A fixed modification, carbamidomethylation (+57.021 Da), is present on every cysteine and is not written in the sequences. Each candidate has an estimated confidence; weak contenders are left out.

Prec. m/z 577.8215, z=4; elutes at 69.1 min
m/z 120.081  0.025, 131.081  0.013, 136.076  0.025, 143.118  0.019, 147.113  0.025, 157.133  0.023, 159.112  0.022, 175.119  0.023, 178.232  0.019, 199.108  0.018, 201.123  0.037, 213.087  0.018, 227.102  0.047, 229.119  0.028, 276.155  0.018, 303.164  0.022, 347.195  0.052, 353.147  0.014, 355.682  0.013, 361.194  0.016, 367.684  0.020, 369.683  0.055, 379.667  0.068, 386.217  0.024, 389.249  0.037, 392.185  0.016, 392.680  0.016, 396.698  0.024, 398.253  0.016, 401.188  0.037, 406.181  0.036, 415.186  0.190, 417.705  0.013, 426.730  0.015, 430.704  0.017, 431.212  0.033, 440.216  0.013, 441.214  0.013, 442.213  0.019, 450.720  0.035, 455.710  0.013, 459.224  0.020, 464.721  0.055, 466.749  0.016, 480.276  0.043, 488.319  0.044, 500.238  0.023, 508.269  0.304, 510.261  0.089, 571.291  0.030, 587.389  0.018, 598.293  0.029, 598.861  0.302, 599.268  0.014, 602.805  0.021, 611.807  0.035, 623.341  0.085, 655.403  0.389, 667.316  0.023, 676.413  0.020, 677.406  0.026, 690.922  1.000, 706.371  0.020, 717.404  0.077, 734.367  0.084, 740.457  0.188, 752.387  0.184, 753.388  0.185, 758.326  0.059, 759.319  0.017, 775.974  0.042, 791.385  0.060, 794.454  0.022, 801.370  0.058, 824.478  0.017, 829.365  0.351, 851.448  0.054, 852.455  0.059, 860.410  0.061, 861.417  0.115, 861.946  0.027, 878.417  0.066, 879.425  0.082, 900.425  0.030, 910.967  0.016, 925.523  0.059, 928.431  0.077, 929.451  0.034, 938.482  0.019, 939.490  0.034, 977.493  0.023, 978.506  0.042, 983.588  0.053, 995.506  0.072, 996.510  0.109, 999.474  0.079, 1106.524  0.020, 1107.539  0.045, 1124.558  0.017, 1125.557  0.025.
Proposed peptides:
* GTARPDCAVAIGRPLGEVVTLR 0.99
Modifications: only the fixed ones; Monoisotopic mass: 2307.2481 Da; Residues whose order the peaks leave open: G1-T2, A3-R4, P5-D6, G12-R13, P14-E17, T20-L21
Peak identities: 131.081 -> a2+, 175.119 -> y1+, 201.123 -> internal VT, 213.087 -> internal PD, 229.119 -> internal EV, 379.667 -> b7++, 386.217 -> b4+, 389.249 -> y3+, 398.253 -> internal AIGR, 406.181 -> b8-H2O++, 415.186 -> b8++, 455.710 -> b9-H2O++, 464.721 -> b9++, 488.319 -> y4+, 500.238 -> b10++, 587.389 -> y5+, 598.293 -> b6+, 598.861 -> y11++, 655.403 -> y12++, 690.922 -> y13++, 717.404 -> y20+++, 740.457 -> y14++, 758.326 -> b7+, 775.974 -> y15++, 801.370 -> a8+, 829.365 -> b8+, 928.431 -> b9+, 983.588 -> y9+, 999.474 -> b10+
Probably mixed in: RFGFPEGSVELYAEK (3+), giving 147.113 -> y1+, 276.155 -> y2+, 347.195 -> y3+, 508.269 -> b4+, 510.261 -> y4+, 623.341 -> y5+, 734.367 -> b6+, 752.387 -> y6+, 791.385 -> b7+, 851.448 -> y7+, 878.417 -> b8+, 938.482 -> y8+, 977.493 -> b9+, 995.506 -> y9+, 1106.524 -> b10+, 1124.558 -> y10+

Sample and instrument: Protease: trypsin. Measured on Orbitrap Fusion Lumos (HCD).